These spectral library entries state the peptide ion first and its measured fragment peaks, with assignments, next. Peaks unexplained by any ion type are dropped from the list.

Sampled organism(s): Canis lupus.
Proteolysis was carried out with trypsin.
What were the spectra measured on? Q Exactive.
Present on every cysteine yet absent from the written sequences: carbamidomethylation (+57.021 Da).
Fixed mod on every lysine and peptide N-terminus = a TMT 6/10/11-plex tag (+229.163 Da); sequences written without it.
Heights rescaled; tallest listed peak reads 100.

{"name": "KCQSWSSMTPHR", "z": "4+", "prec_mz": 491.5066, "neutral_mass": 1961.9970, "mz": [104.053, 110.071, 159.092, 175.119, 205.118, 230.170, 235.119, 295.151, 312.178, 374.234, 392.204, 409.230, 438.262, 472.772, 481.778, 510.280, 574.818, 609.328, 618.334, 641.314, 652.845, 661.850, 728.353, 815.386], "abundance": [40, 81, 78, 81, 25, 74, 22, 15, 26, 16, 14, 100, 39, 13, 77, 42, 32, 33, 49, 16, 34, 54, 19, 15], "label": ["immonium M", "immonium H", "immonium W", "y1", "y3 2+", "whole tag", "PH internal", "y2-NH3", "y2", "b2 2+", "y3-NH3", "y3", "b3 2+", "b4-H2O 2+", "b4 2+", "y4", "b5 2+", "b6-H2O 2+", "b6 2+", "y5", "b7-H2O 2+", "b7 2+", "y6", "y7"]}
Est. probability: 0.99